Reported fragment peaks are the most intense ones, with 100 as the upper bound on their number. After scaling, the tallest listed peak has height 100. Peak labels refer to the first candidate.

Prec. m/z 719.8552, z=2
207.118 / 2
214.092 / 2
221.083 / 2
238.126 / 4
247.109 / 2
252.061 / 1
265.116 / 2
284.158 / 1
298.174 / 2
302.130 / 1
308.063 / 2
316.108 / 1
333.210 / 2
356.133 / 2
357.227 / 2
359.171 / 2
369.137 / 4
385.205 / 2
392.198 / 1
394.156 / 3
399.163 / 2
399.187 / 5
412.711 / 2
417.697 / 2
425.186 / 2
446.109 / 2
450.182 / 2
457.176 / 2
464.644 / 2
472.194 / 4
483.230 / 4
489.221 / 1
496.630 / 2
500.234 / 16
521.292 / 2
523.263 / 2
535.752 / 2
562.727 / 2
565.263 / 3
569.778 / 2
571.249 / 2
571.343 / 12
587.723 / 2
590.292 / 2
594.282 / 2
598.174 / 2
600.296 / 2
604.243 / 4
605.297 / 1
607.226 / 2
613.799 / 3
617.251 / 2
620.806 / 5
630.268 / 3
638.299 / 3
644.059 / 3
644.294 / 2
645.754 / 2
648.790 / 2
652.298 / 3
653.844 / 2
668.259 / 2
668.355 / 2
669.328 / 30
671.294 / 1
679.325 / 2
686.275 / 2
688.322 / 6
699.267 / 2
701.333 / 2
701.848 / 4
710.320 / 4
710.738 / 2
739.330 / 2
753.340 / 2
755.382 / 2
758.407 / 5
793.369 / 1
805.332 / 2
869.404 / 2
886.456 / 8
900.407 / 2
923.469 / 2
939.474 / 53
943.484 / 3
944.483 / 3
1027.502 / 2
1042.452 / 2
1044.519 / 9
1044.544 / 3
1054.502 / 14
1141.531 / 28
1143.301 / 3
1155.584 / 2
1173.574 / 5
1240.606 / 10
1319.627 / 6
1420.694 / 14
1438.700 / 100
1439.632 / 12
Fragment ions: y3 333.21 | y5 521.29 | y6 668.36 | y7 755.38 | y9 939.47 | y10 1054.50 | y11 1141.53 | y12 1240.61 | y12^2 620.81 | y13^2 669.33 | b3 298.17 | b4 385.21 | b5 500.23 | y8-H2O^2 412.71 | y13-H2O 1319.63 | b8-H2O 753.34 | b9-H2O 900.41 | precursor 1438.70 | internal PVS 284.16 | internal PVSD 399.19
Candidate: TPVSDPSSFSTVSK - very high, 99%
Modifications: none; Chemical formula: C62H99N15O24; Monoisotopic mass: 1437.6987 Da; Precursor error: -2.0 ppm; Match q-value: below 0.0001; Precursor neutral mass: 1437.696 Da; Order not shown by the fragments: P6-S7, S10-T11, V12-K14

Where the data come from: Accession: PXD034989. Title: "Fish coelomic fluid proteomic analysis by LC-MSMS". The protease used was trypsin. Source instrument: timsTOF Pro.